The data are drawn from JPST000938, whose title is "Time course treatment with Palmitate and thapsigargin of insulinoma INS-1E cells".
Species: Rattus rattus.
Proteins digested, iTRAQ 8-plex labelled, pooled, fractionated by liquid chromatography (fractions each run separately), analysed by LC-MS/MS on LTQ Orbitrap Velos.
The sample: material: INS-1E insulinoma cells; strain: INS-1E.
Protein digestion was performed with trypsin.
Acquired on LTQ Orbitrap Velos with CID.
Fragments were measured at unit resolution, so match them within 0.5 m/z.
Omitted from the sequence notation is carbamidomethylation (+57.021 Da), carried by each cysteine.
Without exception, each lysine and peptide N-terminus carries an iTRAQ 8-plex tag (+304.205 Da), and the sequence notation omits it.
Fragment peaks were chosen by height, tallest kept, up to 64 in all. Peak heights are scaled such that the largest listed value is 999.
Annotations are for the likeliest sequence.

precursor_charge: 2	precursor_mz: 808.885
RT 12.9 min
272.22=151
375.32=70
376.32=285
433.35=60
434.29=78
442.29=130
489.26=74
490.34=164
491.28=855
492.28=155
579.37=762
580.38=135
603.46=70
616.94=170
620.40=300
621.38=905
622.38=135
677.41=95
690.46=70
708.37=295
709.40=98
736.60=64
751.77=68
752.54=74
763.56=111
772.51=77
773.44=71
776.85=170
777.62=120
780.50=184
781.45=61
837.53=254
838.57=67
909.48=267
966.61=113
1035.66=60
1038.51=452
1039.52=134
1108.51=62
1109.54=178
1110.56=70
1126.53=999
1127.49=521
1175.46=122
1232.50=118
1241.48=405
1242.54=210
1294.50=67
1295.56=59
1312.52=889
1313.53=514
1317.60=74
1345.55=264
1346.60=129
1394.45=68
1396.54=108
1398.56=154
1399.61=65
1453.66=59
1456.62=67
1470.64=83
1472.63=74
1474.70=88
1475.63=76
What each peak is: 272.22 [y2], 376.32 [b1], 442.29 [y4], 491.28 [b2], 492.28 [b2 13C], 579.37 [y5], 580.38 [y5 13C], 616.94 [b8++], 621.38 [y10++], 690.46 [y6-H2O], 708.37 [y6], 709.40 [y6 13C], 752.54 [a4], 780.50 [b4], 781.45 [b4 13C], 837.53 [y7], 838.57 [y7 13C], 909.48 [b5], 966.61 [y8], 1038.51 [b6], 1039.52 [b6 13C], 1108.51 [y9-H2O], 1109.54 [y9-NH3], 1110.56 [y9-NH3 13C], 1126.53 [y9], 1127.49 [y9 13C], 1175.46 [b7], 1232.50 [b8], 1241.48 [y10], 1242.54 [y10 13C], 1317.60 [a9], 1345.55 [b9], 1346.60 [b9 13C]
Proposed sequence: ADCEEEHGIPR
Assignment confidence: 99%
Alternative assignments: none
PTMs: only the fixed ones
Matched intensity: 68%
Bond coverage: 9 of 10
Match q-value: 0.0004
From protein: inorganic diphosphatase (Ppa2, D4A830)
Residues the ladder does not order: P10-R11